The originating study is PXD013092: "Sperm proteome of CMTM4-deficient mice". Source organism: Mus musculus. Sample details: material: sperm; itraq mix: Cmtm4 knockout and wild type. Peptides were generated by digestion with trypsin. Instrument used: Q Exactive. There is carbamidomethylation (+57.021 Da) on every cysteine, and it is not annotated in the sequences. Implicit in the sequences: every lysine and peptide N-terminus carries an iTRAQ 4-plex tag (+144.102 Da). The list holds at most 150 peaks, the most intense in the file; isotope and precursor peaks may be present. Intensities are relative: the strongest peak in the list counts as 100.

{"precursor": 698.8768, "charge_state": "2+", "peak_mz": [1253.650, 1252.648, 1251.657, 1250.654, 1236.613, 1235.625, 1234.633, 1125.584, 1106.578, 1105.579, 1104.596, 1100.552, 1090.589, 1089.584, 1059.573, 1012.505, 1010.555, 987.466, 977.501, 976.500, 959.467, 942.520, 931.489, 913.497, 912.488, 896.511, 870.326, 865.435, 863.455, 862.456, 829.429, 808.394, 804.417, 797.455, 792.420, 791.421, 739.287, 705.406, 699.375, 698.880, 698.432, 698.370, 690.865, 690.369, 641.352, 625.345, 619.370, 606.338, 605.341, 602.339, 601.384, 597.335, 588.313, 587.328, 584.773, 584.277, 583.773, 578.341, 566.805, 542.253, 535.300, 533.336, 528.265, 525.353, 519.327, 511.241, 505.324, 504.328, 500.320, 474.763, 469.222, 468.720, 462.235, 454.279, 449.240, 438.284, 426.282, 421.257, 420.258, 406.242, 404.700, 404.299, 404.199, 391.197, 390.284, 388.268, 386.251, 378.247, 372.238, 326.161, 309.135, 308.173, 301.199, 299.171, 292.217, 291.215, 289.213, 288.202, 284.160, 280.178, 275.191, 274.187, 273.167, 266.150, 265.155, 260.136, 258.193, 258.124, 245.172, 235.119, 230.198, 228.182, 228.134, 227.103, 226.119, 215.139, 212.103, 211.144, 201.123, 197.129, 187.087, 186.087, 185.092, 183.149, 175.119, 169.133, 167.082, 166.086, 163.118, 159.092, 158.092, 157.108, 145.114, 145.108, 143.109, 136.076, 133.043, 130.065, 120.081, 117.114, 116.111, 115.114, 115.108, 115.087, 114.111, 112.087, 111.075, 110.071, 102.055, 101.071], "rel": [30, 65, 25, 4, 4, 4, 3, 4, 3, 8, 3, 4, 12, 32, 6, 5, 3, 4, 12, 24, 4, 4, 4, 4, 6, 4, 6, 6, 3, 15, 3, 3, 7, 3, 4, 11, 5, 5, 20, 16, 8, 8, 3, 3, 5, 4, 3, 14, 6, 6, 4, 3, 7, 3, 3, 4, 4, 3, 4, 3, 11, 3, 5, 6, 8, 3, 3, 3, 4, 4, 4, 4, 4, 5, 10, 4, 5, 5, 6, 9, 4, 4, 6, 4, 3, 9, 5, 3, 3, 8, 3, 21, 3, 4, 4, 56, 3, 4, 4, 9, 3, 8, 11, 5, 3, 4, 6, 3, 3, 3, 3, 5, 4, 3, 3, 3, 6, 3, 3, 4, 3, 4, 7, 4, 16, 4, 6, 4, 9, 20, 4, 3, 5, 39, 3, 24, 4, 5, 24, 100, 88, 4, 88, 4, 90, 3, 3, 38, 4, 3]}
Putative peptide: YLNAWRPSVF, 0.99
Mods: only the fixed ones
Calculated monoisotopic mass: 1395.7421 Da
Mass error: -2.2 ppm
Bond coverage: 8 of 9
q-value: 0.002
Protein: Tektin-5 (Tekt5, G5E8A8)
Protein's organism: Mus musculus
Order not shown by the fragments: P7-S8
Peak identities: 166.086 -> y1+; 265.155 -> y2+; 449.240 -> y4+; 605.341 -> y5+; 791.421 -> y6+; 862.456 -> y7+; 976.500 -> y8+; 1089.584 -> y9+; 308.173 -> b1+; 535.300 -> b3+; 606.338 -> b4+; 474.763 -> b6++; 566.805 -> b8++; 587.328 -> y5-H2O+; 588.313 -> y5-NH3+; 959.467 -> y8-NH3+; 931.489 -> b6-NH3+; 280.178 -> a1+; 578.341 -> a4+; 690.369 -> precursor-NH3++; 698.880 -> precursor++; 266.150 -> PSV-H2O internal; 284.160 -> PSV internal; 299.171 -> LNA internal; 528.265 -> NAWR internal; 112.087 -> immonium R-NH3; 120.081 -> immonium F; 136.076 -> immonium Y; 159.092 -> immonium W; 145.108 -> intact tag; 114.111 -> reporter; 115.108 -> reporter; 115.114 -> reporter; 116.111 -> reporter; 117.114 -> reporter; 690.865 -> precursor-NH3++ iso1; 792.420 -> y6+ iso1; 863.455 -> y7+ iso1; 977.501 -> y8+ iso1; 1090.589 -> y9+ iso1